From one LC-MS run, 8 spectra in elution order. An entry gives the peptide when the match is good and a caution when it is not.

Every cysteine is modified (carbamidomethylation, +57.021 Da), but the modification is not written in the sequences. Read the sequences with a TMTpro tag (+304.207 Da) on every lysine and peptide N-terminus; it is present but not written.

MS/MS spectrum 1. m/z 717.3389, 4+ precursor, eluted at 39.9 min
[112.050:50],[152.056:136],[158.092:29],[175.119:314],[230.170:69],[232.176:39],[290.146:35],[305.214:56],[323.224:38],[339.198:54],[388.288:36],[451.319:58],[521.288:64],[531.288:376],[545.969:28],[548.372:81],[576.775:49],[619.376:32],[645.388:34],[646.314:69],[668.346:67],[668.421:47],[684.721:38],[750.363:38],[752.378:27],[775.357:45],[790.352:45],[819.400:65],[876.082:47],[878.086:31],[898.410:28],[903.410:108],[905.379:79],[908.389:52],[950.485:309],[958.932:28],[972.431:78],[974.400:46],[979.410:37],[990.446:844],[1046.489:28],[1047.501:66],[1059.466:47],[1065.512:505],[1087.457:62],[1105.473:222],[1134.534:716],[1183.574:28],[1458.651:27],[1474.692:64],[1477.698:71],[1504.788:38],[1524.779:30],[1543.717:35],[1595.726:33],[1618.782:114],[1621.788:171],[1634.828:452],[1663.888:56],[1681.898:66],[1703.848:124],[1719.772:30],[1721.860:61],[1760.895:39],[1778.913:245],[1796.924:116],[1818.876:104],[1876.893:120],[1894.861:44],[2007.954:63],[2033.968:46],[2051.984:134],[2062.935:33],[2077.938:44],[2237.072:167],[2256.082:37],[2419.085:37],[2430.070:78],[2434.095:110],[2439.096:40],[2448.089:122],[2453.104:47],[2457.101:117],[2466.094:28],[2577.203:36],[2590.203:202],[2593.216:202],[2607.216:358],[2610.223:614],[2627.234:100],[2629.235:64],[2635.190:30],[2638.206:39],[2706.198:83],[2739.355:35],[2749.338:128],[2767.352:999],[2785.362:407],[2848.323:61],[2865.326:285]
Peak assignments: 175.119 = y1 +R | 290.146 = y2 +D | 531.288 = y4 +LQ | 646.314 = y5 +D | 775.357 = y6 +E | 903.410 = y7 +Q | 958.932 = y13^2 | 521.288 = b2 +TD | 339.198 = b3^2 +R | 950.485 = b6 +GTD | 1065.512 = b7 +D | 576.775 = b8^2 +S | 1681.898 = b10 +PK | 1796.924 = b11 +N(+0.98) | 1046.489 = b13^2 +S(+79.97)Q | 2577.203 = b17 | 158.092 = y1-NH3 | 972.431 = y8-H3PO4 | 1087.457 = y9-H3PO4 | 1703.848 = y12-H3PO4 | 1818.876 = y13-H3PO4 | 1047.501 = b7-H2O | 1134.534 = b8-H2O | 1663.888 = b10-H2O | 1778.913 = b11-H2O | 645.388 = internal-PKN(+0.98) | 305.214 = cleaved tag
Best candidate: TDRGTDDSPKN(+0.98)S(+79.97)QEDLQDR
How sure: good, 90%
Alternatives: none
Modified residues: deamidation on N11 and phosphorylation on S12 | Monoisotopic mass: 2865.3275 Da | Matched intensity: 31%

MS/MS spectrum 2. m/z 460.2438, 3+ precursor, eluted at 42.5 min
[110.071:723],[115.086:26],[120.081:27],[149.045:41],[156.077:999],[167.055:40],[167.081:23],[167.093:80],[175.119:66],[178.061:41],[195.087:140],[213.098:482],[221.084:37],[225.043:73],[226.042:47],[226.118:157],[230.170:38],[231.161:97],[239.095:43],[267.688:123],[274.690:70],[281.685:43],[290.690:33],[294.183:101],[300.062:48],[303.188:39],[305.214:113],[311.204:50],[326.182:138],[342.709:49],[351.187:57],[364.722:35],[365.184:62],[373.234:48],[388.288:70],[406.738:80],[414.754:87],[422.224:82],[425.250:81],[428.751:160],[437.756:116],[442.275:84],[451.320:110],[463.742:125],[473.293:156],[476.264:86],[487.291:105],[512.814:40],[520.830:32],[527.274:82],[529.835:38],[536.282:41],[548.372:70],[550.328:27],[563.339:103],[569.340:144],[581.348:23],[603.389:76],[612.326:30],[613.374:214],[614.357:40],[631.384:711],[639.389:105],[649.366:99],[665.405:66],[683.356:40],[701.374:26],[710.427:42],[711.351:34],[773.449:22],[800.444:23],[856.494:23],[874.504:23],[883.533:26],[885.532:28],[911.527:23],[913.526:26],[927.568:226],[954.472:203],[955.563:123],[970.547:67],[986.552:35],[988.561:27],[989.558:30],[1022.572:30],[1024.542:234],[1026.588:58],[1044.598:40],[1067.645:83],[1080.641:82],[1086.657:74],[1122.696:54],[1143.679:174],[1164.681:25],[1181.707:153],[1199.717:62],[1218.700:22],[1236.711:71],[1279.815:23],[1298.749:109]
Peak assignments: 156.077 = y1 +H | 213.098 = y2 +G | 326.182 = y3 +L | 425.250 = y4 +V | 231.161 = b1^2 +R | 281.685 = b2^2 +T | 365.184 = b3^2 +S(+79.97) | 954.472 = b5 +PQ | 527.274 = b6^2 +V | 612.326 = b8^2 +LG | 195.087 = y2-H2O | 536.282 = y5-NH3 | 631.384 = b3-H3PO4 | 711.351 = b3-H2O | 364.722 = b4-H3PO4^2 | 856.494 = b5-H3PO4 | 428.751 = b5-H3PO4^2 | 955.563 = b6-H3PO4 | 563.339 = b8-H3PO4^2 | 226.118 = internal-PQ | 110.071 = imm. H | 305.214 = cleaved tag
Best candidate: RTS(+79.97)PQVLGH
How sure: good, 95%
Alternatives: none
Modified residues: phosphorylation on S3 | Monoisotopic mass: 1377.7091 Da | Matched intensity: 47% | Protein: FMR1-interacting protein NUFIP2 (Nufip2, Q5F2E7)

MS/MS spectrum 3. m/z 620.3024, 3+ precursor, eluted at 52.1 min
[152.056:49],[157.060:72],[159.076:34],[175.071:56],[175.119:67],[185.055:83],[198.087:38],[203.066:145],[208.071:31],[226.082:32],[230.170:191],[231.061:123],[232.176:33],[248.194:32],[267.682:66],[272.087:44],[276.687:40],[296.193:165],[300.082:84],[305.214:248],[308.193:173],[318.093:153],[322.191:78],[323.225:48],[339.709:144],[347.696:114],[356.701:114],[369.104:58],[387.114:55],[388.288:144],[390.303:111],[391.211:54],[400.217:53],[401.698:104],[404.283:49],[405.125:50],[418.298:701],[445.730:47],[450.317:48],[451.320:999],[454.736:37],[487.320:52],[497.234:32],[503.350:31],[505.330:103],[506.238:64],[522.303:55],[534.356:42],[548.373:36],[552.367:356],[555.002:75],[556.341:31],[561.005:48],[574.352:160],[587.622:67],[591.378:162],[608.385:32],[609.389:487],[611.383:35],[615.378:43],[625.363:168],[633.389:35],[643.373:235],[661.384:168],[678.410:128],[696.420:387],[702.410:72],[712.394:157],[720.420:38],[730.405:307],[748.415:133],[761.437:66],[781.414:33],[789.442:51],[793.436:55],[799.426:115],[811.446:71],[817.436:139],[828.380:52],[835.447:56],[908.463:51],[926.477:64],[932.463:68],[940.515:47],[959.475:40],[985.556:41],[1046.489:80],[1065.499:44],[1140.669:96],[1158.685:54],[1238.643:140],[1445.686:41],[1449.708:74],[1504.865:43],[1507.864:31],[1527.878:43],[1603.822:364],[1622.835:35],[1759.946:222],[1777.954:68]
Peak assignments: 451.320 = y1 +K | 552.367 = y2 +T | 276.687 = y2^2 | 609.389 = y3 +G | 696.420 = y4 +S | 811.446 = y5 +D | 926.477 = y6 +N(+0.98) | 418.298 = b1 +L | 505.330 = b2 +S | 534.356 = y2-H2O | 267.682 = y2-H2O^2 | 591.378 = y3-H2O | 296.193 = y3-H2O^2 | 678.410 = y4-H2O | 339.709 = y4-H2O^2 | 793.436 = y5-H2O | 908.463 = y6-H2O | 454.736 = y6-H2O^2 | 487.320 = b2-H2O | 574.352 = b3-H3PO4 | 661.384 = b4-H3PO4 | 748.415 = b5-H3PO4 | 828.380 = b5-H2O | 835.447 = b6-H3PO4 | 1065.499 = b8-H3PO4 | 390.303 = a1 | 157.060 = internal-SS-H2O | 159.076 = internal-GT | 175.071 = internal-SS | 185.055 = internal-SN(+0.98)-H2O | 203.066 = internal-SN(+0.98) | 231.061 = internal-N(+0.98)D | 300.082 = internal-SN(+0.98)D-H2O | 318.093 = internal-SN(+0.98)D | 405.125 = internal-SSN(+0.98)D | 305.214 = cleaved tag
Best candidate: LSS(+79.97)SSSN(+0.98)DSGTK
How sure: good, 90%
Alternatives: none
Modified residues: phosphorylation on S3 and deamidation on N7 | Monoisotopic mass: 1857.8854 Da | Matched intensity: 54% | Protein: AHNAK nucleoprotein (Ahnak, E9Q616)

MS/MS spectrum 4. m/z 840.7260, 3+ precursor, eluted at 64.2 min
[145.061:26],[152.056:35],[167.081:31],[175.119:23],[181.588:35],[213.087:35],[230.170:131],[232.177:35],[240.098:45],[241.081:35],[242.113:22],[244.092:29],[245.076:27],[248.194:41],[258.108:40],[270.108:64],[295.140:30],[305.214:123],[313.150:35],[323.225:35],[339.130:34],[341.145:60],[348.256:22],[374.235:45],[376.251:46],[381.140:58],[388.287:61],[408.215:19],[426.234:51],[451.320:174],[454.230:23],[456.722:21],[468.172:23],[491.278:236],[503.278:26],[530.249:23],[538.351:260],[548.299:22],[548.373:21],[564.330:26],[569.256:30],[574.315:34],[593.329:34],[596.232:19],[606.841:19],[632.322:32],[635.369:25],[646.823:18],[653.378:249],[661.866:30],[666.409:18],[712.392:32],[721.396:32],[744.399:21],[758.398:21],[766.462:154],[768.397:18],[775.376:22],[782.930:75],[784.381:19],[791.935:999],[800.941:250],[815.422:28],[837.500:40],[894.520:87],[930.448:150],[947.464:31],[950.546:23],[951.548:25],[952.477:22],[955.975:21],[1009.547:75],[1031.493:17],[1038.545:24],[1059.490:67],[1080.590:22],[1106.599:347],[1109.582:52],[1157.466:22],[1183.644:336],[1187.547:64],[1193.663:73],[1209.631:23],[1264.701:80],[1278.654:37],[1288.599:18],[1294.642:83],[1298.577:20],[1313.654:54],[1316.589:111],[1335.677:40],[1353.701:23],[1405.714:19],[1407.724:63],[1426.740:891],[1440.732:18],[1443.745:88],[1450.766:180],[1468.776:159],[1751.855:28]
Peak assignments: 451.320 = y1 +K | 538.351 = y2 +S | 653.378 = y3 +D | 766.462 = y4 +L | 837.500 = y5 +A | 894.520 = y6 +G | 1009.547 = y7 +N(+0.98) | 1106.599 = y8 +P | 376.251 = b1 +A | 491.278 = b2 +D | 1157.466 = b8 | 635.369 = y3-H2O | 574.315 = b3-H3PO4 | 758.398 = b5-H3PO4 | 815.422 = b6-H3PO4 | 930.448 = b7-H3PO4 | 1059.490 = b8-H3PO4 | 1187.547 = b9-H3PO4 | 1316.589 = b10-H3PO4 | 348.256 = a1 | 242.113 = internal-PSG | 244.092 = internal-N(+0.98)GA | 270.108 = internal-PN(+0.98)G | 341.145 = internal-PN(+0.98)GA | 454.230 = internal-PN(+0.98)GAL | 569.256 = internal-PN(+0.98)GALD | 305.214 = cleaved tag
Best candidate: ADT(+79.97)PSGDEQEPN(+0.98)GALDSK
How sure: good, 90%
Alternatives: none
Modified residues: phosphorylation on T3 and deamidation on N12 | Monoisotopic mass: 2519.1562 Da | Matched intensity: 33% | Protein: SRSF protein kinase 1 (Srpk1, O70551)

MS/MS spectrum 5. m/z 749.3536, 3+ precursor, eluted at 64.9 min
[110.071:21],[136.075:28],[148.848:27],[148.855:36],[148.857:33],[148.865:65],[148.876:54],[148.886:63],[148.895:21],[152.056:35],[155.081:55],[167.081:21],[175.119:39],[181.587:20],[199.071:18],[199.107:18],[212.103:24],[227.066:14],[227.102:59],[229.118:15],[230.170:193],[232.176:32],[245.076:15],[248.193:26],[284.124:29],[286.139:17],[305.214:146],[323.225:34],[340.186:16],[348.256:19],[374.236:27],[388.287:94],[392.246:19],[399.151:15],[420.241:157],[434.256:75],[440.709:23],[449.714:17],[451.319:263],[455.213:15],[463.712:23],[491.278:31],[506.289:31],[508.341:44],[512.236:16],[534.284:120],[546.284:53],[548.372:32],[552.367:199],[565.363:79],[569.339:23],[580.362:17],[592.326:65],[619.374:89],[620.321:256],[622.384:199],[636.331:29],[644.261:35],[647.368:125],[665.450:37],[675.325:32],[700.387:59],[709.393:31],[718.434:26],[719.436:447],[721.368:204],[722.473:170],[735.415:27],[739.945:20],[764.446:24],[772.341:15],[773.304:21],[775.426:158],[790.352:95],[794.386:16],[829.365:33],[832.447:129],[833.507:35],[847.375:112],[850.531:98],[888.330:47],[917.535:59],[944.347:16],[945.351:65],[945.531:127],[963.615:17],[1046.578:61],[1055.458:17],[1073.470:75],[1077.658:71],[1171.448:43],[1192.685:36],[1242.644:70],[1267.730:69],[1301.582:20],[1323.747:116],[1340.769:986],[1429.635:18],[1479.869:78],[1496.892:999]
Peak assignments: 451.319 = y1 +K | 508.341 = y2 +G | 565.363 = y3 +G | 622.384 = y4 +G | 719.436 = y5 +P | 644.261 = b3 +S(+79.97)GD | 773.304 = b4 +E | 888.330 = b5 +D | 945.351 = b6 +G | 1171.448 = b8 +PE | 546.284 = b3-H3PO4 | 675.325 = b4-H3PO4 | 790.352 = b5-H3PO4 | 847.375 = b6-H3PO4 | 1073.470 = b8-H3PO4 | 1301.582 = b10-H3PO4 | 1429.635 = b12-H3PO4 | 212.103 = internal-PGG | 284.124 = internal-GPE | 286.139 = internal-LDG | 340.186 = internal-PEL | 399.151 = internal-EDGP | 455.213 = internal-PELD | 512.236 = internal-PELDG | 305.214 = cleaved tag
Best candidate: S(+79.97)GDEDGPELDGAPGGGK
How sure: firm, 99%
Alternatives: none
Modified residues: phosphorylation on S1 | Monoisotopic mass: 2245.0397 Da | Matched intensity: 24% | Protein: Protein RCC2 (Rcc2, Q8BK67)

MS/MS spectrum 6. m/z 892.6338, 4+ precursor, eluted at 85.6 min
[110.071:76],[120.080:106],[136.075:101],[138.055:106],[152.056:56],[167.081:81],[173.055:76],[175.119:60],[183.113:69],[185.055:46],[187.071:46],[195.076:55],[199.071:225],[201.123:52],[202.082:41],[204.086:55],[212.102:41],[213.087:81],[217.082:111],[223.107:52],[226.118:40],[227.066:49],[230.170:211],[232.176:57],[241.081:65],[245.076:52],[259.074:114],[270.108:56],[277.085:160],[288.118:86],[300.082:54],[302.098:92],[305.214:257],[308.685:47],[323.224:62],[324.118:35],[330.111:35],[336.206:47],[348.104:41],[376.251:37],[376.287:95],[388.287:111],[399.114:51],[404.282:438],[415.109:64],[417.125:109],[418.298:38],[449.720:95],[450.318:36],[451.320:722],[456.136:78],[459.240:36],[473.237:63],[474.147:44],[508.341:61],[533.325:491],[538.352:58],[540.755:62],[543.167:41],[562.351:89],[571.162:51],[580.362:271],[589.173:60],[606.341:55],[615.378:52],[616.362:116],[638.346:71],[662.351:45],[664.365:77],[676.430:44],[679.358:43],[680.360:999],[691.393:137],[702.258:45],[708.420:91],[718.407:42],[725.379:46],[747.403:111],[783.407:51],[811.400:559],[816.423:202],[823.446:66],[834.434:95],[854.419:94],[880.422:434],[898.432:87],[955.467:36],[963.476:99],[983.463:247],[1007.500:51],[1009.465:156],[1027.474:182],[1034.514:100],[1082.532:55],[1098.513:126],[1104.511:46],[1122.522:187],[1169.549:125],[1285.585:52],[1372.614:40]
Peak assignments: 451.320 = y1 +K | 580.362 = y2 +E | 708.420 = y3 +Q | 823.446 = y4 +D | 404.282 = b1 +V | 533.325 = b2 +E | 680.360 = b3 +M(+15.99) | 811.400 = b4 +M | 898.432 = b5 +S | 1027.474 = b6 +E | 1098.513 = b7 +A | 1169.549 = b8 +A | 562.351 = y2-H2O | 691.393 = y3-NH3 | 1007.500 = y6-H3PO4 | 1122.522 = y7-H3PO4 | 1285.585 = y8-H3PO4 | 1372.614 = y9-H3PO4 | 616.362 = b3-CH4SO | 662.351 = b3-H2O | 747.403 = b4-CH4SO | 834.434 = b5-CH4SO | 880.422 = b5-H2O | 963.476 = b6-CH4SO | 1009.465 = b6-H2O | 1034.514 = b7-CH4SO | 376.287 = a1 | 783.407 = a4 | 187.071 = internal-GE | 199.071 = internal-SE-H2O | 202.082 = internal-NS | 217.082 = internal-SE | 227.066 = internal-ED-H2O | 245.076 = internal-ED | 259.074 = internal-EM(+15.99)-H2O | 270.108 = internal-SEA-H2O | 277.085 = internal-EM(+15.99) | 288.118 = internal-SEA | 302.098 = internal-GED | 136.075 = imm. Y | 305.214 = cleaved tag
Best candidate: VEM(+15.99)MSEAALNGNGEDLNSYDS(+79.97)DDQEK via the M+2 peak
How sure: fair, 65%
Alternatives: VEM(+15.99)MSEAALN(+0.98)GNGEDLNS(+79.97)YDSDDQEK via the M+1 peak (speculative, 10%); VEM(+15.99)MSEAALNGN(+0.98)GEDLNS(+79.97)YDSDDQEK via the M+1 peak (speculative, 10%); none of these (speculative, 15%)
Protein: CAP-Gly domain-containing linker protein 1 (Clip1, Q922J3)

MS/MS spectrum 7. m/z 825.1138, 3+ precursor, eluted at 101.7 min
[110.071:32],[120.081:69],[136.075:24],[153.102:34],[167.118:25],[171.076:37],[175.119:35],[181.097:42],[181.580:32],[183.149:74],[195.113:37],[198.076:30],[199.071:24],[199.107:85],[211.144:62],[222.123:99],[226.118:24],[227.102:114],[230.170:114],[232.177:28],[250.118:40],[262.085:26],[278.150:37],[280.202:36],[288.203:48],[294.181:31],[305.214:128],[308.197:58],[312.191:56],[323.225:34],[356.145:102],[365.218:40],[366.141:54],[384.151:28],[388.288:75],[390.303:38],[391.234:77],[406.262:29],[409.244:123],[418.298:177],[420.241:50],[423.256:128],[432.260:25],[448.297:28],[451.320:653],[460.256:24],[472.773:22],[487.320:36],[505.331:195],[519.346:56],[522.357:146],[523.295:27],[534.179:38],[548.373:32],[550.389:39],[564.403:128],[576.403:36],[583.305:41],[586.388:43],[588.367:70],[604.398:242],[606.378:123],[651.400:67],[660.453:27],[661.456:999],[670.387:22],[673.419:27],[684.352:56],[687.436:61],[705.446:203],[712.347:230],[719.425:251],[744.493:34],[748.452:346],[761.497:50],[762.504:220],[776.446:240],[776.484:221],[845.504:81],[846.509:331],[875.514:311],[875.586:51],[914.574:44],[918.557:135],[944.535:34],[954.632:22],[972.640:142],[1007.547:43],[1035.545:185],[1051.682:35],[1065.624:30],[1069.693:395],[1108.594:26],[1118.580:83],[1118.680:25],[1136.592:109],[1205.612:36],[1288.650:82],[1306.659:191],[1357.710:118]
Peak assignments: 451.320 = y1 +K | 564.403 = y2 +I | 661.456 = y3 +P | 762.504 = y4 +T | 875.586 = y5 +L | 972.640 = y6 +P | 1069.693 = y7 +P | 418.298 = b1 +L | 505.331 = b2 +S | 604.398 = b3 +V | 719.425 = b4 +N(+0.98) | 776.446 = b5 +G | 875.514 = b6 +V | 1035.545 = b7 +C | 744.493 = y4-H2O | 954.632 = y6-H2O | 1051.682 = y7-H2O | 487.320 = b2-H2O | 586.388 = b3-H2O | 1118.580 = b8-H3PO4 | 1205.612 = b9-H3PO4 | 1306.659 = b10-H3PO4 | 390.303 = a1 | 576.403 = a3 | 748.452 = a5 | 1007.547 = a7 | 167.118 = internal-PP-CO | 181.097 = internal-TP-H2O | 183.149 = internal-PL-CO | 195.113 = internal-PP | 199.107 = internal-TP | 211.144 = internal-PL | 294.181 = internal-PLT-H2O | 308.197 = internal-PPL | 312.191 = internal-PLT | 409.244 = internal-TPPL | 305.214 = cleaved tag
Best candidate: LSVN(+0.98)GVCT(+79.97)STPPLTPIK
How sure: good, 90%
Alternatives: none
Modified residues: deamidation on N4 and phosphorylation on T8 | Monoisotopic mass: 2472.3196 Da | Matched intensity: 59% | Protein: ERBB receptor feedback inhibitor 1 (Errfi1, Q99JZ7)

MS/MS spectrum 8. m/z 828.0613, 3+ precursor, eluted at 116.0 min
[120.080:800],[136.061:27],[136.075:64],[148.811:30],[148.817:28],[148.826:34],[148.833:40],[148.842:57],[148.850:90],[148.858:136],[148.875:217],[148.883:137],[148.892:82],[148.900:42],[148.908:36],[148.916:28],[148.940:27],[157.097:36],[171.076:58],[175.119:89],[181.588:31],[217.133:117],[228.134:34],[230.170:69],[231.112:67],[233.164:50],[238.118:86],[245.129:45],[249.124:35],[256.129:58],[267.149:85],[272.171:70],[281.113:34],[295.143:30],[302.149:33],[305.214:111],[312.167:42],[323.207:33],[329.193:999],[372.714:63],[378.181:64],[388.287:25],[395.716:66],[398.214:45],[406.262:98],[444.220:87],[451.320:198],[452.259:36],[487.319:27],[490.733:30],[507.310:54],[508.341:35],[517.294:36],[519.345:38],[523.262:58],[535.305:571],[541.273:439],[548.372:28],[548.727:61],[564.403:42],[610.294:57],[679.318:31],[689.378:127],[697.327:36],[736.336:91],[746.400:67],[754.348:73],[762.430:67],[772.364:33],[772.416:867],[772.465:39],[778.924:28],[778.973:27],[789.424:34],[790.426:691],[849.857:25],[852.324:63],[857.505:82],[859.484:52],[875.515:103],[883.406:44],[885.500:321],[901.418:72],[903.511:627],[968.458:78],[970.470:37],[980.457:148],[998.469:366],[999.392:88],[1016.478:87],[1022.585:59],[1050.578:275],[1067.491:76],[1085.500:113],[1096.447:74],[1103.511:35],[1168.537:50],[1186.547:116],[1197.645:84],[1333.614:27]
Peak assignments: 175.119 = y1 +R | 272.171 = y2 +P | 329.193 = y3 +G | 444.220 = y4 +N(+0.98) | 541.273 = y5 +P | 772.364 = y8 +GSS | 1016.478 = y10 +PF | 1103.511 = y11 +S | 406.262 = b1 +T | 535.305 = b2 +E | 689.378 = b4 +PG | 790.426 = b5 +T | 903.511 = b6 +L | 1050.578 = b7 +F | 1197.645 = b8 +F | 312.167 = y3-NH3 | 610.294 = y6-H2O | 697.327 = y7-H2O | 754.348 = y8-H2O | 901.418 = y9-H2O | 998.469 = y10-H2O | 1085.500 = y11-H2O | 1186.547 = y12-H3PO4 | 1333.614 = y13-H3PO4 | 517.294 = b2-H2O | 772.416 = b5-H2O | 885.500 = b6-H2O | 507.310 = a2 | 762.430 = a5 | 875.515 = a6 | 1022.585 = a7 | 217.133 = internal-PF-CO | 238.118 = internal-PGT-H2O | 245.129 = internal-PF | 256.129 = internal-PGT | 267.149 = internal-FF-CO | 295.143 = internal-FF | 302.149 = internal-PFG | 120.080 = imm. F | 305.214 = cleaved tag
Best candidate: TEPGTLFFT(+79.97)SPFGSSPN(+0.98)GPR via the M+1 peak
How sure: good, 90%
Alternatives: none
Modified residues: phosphorylation on T9 and deamidation on N17 | Monoisotopic mass: 2480.1586 Da | Matched intensity: 70% | Protein: Histone-lysine N-methyltransferase 2C (Kmt2c, Q8BRH4)

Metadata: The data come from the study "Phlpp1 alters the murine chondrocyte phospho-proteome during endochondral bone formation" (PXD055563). The sample material stems from Mus musculus. The sample: material: chondrocytes; extract: phosphopeptide enriched (Fe-NTA); fraction: 04. The enzyme used for digestion was trypsin. Which instrument? Orbitrap Fusion Lumos.